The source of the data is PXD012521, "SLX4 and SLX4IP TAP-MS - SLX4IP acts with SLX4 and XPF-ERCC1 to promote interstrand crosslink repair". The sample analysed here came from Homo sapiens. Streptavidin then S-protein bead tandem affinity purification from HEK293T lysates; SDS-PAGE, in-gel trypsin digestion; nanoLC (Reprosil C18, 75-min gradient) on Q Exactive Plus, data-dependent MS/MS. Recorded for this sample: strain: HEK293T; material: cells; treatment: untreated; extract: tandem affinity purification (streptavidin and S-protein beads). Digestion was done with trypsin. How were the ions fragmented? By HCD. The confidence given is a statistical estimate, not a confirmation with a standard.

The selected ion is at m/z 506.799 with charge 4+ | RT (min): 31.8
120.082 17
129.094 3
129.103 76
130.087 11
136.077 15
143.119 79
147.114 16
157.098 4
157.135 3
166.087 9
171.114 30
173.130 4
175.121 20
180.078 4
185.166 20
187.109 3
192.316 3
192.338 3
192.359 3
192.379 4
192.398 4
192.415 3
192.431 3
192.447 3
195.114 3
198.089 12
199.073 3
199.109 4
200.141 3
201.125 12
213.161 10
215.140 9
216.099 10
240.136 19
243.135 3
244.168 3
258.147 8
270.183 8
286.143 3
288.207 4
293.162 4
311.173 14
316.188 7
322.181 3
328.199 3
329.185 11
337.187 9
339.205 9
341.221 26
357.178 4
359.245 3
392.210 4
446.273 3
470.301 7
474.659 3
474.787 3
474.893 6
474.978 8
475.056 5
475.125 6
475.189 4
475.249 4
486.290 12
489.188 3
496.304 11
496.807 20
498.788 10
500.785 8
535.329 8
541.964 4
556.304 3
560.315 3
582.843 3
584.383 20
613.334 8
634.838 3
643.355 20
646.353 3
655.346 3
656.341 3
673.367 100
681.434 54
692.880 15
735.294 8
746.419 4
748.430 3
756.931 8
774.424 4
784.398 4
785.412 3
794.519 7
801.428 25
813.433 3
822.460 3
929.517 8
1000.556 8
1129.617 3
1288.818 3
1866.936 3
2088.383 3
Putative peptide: GIVLEKVGVEAKQP[Oxidation]NSAIR
Confidence in the match: 90%
Next best: n/a
Formula: C88H154N26O28
Calculated monoisotopic mass: 2023.1426 Da
Explained intensity: 41%
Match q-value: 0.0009
From protein: Small ribosomal subunit protein uS12 (RPS23, P62266)
Protein positions: 49-67
Measured neutral mass: 2023.167 Da
What each peak is: 175.121 -> y1 | 288.207 -> y2 | 359.245 -> y3 | 446.273 -> y4 | 560.315 -> y5 | 673.367 -> y6 | 337.187 -> y6^2 | 801.428 -> y7 | 929.517 -> y8 | 1000.556 -> y9 | 500.785 -> y9^2 | 1129.617 -> y10 | 643.355 -> y12^2 | 692.880 -> y13^2 | 756.931 -> y14^2 | 171.114 -> b2 | 270.183 -> b3 | 655.346 -> y6-18 | 656.341 -> y6-17 | 784.398 -> y7-17 | 392.210 -> y7-18^2 | 556.304 -> y10-18^2 | 634.838 -> y12-17^2 | 748.430 -> y14-17^2 | 143.119 -> a2 | 286.143 -> internal GVE | 311.173 -> internal EAK-18 | 328.199 -> internal AKQ | 329.185 -> internal EAK | 357.178 -> internal GVEA | 470.301 -> internal VLEK